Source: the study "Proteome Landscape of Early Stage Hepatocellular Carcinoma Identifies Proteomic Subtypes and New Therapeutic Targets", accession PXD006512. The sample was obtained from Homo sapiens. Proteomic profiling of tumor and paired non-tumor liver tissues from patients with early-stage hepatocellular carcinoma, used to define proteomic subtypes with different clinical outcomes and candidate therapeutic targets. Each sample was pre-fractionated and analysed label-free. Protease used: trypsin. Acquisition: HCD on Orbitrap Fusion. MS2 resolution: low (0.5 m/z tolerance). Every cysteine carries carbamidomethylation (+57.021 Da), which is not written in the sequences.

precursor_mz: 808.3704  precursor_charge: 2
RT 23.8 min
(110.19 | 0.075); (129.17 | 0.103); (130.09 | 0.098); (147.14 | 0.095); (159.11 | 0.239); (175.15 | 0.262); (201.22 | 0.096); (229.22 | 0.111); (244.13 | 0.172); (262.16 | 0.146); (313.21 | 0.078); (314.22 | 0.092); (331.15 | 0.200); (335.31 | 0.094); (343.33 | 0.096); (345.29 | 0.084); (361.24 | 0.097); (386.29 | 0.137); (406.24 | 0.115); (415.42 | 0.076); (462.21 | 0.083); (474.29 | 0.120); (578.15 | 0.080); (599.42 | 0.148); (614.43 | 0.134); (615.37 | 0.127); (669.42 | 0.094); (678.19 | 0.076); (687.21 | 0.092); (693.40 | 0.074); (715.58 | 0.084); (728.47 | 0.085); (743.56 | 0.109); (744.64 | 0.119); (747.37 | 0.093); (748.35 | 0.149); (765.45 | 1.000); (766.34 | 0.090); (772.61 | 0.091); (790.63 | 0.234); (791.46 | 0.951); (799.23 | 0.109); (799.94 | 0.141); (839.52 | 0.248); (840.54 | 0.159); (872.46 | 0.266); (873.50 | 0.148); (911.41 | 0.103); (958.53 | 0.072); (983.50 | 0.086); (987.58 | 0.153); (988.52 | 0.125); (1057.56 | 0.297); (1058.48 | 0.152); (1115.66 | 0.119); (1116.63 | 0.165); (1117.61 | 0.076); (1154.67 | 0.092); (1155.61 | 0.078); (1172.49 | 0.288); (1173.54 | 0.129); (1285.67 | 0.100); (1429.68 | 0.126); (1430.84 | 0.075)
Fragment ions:
147.14,y1
262.16,y2
361.24,y3
462.21,y4
599.42,y5
728.47,y6
872.46,y8
1057.56,y10
1172.49,y11
1285.67,y12
1429.68,y14
715.58,y14^2
244.13,b2
331.15,b3
129.17,y1-18
983.50,y9-17
313.21,b3-18
110.19,Imm-H
873.50,y8 isotope
1058.48,y10 isotope
1173.54,y11 isotope
1430.84,y14 isotope
Peptide call: WGSLDGQGSEHTVDK, confident, 99%
Elemental formula: C68H102N20O26 | Calculated monoisotopic mass: 1614.7274 Da | Error: -0.7 ppm | Matched intensity: 31% | Bonds covered: 12 of 14 | From protein: Carbonic anhydrase 2 (CA2, P00918) | Residues: 97-111 | Neutral mass: 1614.726 Da | Cleavage: one end was not made by the enzyme